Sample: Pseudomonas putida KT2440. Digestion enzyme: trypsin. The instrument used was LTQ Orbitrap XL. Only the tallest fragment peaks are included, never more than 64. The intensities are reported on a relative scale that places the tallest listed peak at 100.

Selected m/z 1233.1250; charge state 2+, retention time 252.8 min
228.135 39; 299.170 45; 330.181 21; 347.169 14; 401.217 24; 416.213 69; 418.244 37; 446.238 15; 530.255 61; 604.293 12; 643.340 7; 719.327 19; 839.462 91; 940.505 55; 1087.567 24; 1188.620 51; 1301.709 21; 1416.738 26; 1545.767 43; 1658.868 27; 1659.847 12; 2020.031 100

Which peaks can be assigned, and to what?
416.213 (y4), 530.255 (y5 +N), 643.340 (y6 +I), 839.462 (y8 +PV), 940.505 (y9 +T), 1087.567 (y10 +F), 1188.620 (y11 +T), 1301.709 (y12 +L), 1416.738 (y13 +D), 1545.767 (y14 +E), 1658.868 (y15 +L), 2020.031 (y18 +PTY), 228.135 (b3 +AGV), 299.170 (b4 +A), 446.238 (b5 +F), 418.244 (a5), 604.293 (internal PTYLE), 719.327 (internal PTYLED)

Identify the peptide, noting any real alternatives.
AGVAFPTYLEDLTFTPVINPN[+0.9840]GK
Estimated probability: 90%

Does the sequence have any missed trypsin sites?
Missed cleavages: none.